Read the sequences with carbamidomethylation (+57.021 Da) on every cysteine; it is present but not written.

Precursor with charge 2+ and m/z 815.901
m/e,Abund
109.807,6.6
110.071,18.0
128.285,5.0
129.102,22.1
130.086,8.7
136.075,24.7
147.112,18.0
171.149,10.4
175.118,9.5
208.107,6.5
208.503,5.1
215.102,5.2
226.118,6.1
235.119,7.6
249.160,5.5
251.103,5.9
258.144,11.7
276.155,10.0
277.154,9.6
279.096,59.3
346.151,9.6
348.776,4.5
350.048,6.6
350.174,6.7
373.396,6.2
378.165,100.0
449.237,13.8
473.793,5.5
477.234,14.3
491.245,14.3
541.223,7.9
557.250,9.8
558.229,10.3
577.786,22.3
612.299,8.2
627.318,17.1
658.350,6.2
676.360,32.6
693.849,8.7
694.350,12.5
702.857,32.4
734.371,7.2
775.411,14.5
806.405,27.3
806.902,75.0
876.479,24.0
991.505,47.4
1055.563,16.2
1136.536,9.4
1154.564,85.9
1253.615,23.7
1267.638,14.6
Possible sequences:
  YDVVYDTVGKGEGTK (prob. 0.99)
Modified residues: none
Chemical formula: C72H111N17O26
Calculated monoisotopic mass: 1629.7886 Da
Cleavages seen: 9 of 14
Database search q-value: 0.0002
Protein's organism: Marchantia polymorpha
Observed mass: 1629.787 Da
Residues whose order the peaks leave open: T7-V8, G9-K10, G11-T14
Marked peaks: y1-H2O+ 129.102; y1-NH3+ 130.086; imm(Y) 136.075; y1+ 147.112; DV internal 215.102; a2+ 251.103; TVG internal 258.144; b2+ 279.096; a3+ 350.174; b3+ 378.165; a4+ 449.237; b4+ 477.234; y5+ 491.245; y11++ 577.786; y12++ 627.318; y7-H2O+ 658.350; y7+ 676.360; y14++ 734.371; p-H2O++ 806.902; y9+ 876.479; y10+ 991.505; y11+ 1154.564

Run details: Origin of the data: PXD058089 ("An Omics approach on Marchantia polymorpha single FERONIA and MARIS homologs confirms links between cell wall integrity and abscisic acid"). The sample was sourced from Marchantia polymorpha. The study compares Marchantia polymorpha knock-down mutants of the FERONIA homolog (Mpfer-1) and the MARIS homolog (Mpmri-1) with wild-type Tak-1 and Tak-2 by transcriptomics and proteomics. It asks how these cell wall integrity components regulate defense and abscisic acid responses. Sample conditions: run type: fraction series; material: thallus with rhizoids; pooled conditions: Tak-1, Tak-2, Mpfer-1, Mpmri-1; extract: strong cation exchange fractionation; fraction: SCX fraction 7. Enzymatic digestion was performed using trypsin. Fragmentation: HCD; instrument: Q Exactive Plus.